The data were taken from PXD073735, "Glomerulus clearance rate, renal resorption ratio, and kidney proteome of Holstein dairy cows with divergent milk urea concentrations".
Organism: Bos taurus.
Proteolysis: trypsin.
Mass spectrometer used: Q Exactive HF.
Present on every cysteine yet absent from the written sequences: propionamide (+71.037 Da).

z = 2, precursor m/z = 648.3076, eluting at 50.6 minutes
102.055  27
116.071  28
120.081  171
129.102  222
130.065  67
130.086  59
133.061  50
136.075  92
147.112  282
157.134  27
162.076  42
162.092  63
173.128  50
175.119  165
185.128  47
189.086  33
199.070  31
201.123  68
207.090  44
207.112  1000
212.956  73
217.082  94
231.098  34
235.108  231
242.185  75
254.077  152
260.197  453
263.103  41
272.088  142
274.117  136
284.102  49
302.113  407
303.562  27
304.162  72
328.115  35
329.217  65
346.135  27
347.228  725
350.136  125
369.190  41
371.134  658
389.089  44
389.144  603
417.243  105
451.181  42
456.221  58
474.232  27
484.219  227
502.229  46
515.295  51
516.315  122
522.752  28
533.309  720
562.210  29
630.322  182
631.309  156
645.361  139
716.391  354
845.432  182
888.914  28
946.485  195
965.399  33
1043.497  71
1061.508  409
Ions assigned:
- 102.055: imm(E)
- 120.081: imm(F)
- 175.119: y1+
- 207.112: a2+
- 235.108: b2+
- 304.162: y2+
- 350.136: b3+
- 417.243: y3+
- 451.181: b4+
- 516.315: y4+
- 522.752: y9-NH3++
- 562.210: b5-H2O+
- 645.361: y5+
- 716.391: y6+
- 845.432: y7+
- 946.485: y8+
- 1043.497: y9-H2O+
- 1061.508: y9+
Ranking:
* SFDTEAEVLER, very high, 99%
Error: -2.7 ppm | Matched intensity: 34% | Cleavages seen: 9 of 10 | Protein: 4-trimethylaminobutyraldehyde dehydrogenase (ALDH9A1, Q2KJH9) | Neutral mass: 1294.601 Da